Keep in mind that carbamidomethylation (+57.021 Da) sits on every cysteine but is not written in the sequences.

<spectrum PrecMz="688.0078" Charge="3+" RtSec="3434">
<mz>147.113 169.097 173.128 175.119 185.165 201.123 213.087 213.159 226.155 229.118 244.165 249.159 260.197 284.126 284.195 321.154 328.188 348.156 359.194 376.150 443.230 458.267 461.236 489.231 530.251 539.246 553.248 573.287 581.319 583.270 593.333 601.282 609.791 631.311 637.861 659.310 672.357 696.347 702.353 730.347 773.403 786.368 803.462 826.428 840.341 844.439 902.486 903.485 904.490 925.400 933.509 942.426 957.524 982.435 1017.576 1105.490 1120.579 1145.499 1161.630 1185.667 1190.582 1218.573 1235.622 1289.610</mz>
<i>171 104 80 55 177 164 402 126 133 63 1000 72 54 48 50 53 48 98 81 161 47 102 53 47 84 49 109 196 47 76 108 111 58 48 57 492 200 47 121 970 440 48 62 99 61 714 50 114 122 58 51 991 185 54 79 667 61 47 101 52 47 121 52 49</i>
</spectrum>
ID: RNTGTEAPDYLATVDVDPK, probability 99%
Modifications: none | Molecular formula: C88H140N24O33 | Calculated mass: 2061.0015 Da | Backbone bonds with an ion: 12 of 18 | Residues whose order the peaks leave open: R1-E6, D15-V16
Peaks accounted for:
| m/z | ion |
|---|---|
| 147.11 | y1 |
| 169.10 | internal-AP |
| 173.13 | internal-TV-CO |
| 201.12 | internal-TV |
| 213.09 | internal-PD |
| 226.16 | y2-H2O |
| 244.17 | y2 |
| 284.13 | internal-APD |
| 321.15 | b6-H2O++ |
| 359.19 | y3 |
| 376.15 | internal-PDY |
| 489.23 | internal-PDYL |
| 553.25 | b10++ |
| 573.29 | y5 |
| 601.28 | b11-NH3++ |
| 609.79 | b11++ |
| 631.31 | a6 |
| 659.31 | b6 |
| 672.36 | y6 |
| 702.35 | y13++ |
| 730.35 | b7 |
| 773.40 | y7 |
| 826.43 | y8-H2O |
| 844.44 | y8 |
| 925.40 | b9-NH3 |
| 942.43 | b9 |
| 957.52 | y9 |
| 1105.49 | b10 |
| 1120.58 | y10 |
| 1190.58 | a11 |
| 1218.57 | b11 |
| 1235.62 | y11 |
| 1289.61 | b12 |

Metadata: The specimen is from Homo sapiens. Recorded for this sample: material: lung tissue; clinical group: lung adenocarcinoma tumor; method: nanoLC-MS/MS, Q Exactive Plus, data-dependent, label-free. Ion dissociation was performed by HCD.